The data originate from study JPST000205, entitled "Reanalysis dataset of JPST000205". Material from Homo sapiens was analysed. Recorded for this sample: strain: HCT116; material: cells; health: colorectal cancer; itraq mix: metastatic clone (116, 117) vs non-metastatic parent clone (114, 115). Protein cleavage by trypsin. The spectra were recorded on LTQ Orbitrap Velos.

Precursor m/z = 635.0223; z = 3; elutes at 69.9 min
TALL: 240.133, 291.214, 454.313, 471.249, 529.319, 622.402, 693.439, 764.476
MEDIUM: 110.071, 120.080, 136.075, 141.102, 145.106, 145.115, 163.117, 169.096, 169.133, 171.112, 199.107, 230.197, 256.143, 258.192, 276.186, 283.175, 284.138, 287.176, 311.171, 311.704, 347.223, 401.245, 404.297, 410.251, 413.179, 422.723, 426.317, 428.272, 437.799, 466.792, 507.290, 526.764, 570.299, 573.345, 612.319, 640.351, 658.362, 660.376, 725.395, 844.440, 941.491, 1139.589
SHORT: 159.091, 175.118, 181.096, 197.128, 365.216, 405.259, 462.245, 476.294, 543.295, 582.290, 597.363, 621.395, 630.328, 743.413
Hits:
- (+144.10)-LPVPAAAPTPWETHK(+144.10) [almost certain, 99%]
Modified residues: an iTRAQ 4-plex tag on the N-terminus and an iTRAQ 4-plex tag on K15
Monoisotopic mass: 1902.0607 Da
Cleavages seen: 11 of 14
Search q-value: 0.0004
Protein match: Transducin beta-like protein 3 (TBL3, Q12788)
Residues: 790-804
Taxon: Homo sapiens
Observed mass: 1902.045 Da
Stretches of unproven order: P2-V3, P4-A5, P8-T9
Peak annotations: 291.214 = y1, 428.272 = y2, 529.319 = y3, 658.362 = y4, 844.440 = y5, 422.723 = y5^2, 941.491 = y6, 471.249 = y6^2, 1139.589 = y8, 570.299 = y8^2, 258.192 = b1, 454.313 = b3, 622.402 = b5, 693.439 = b6, 764.476 = b7, 640.351 = y4-H2O, 462.245 = y6-H2O^2, 230.197 = a1, 426.317 = a3, 141.102 = int(PA-CO), 169.096 = int(PA), 169.133 = int(PV-CO), 171.112 = int(PT-CO), 181.096 = int(PT-H2O), 197.128 = int(PV), 199.107 = int(PT), 240.133 = int(PAA), 256.143 = int(PW-CO), 284.138 = int(PW), 311.171 = int(PAAA), 365.216 = int(PVPA), 413.179 = int(PWE), 507.290 = int(PVPAAA), 110.071 = imm. H, 159.091 = imm. W, 145.106 = tag ion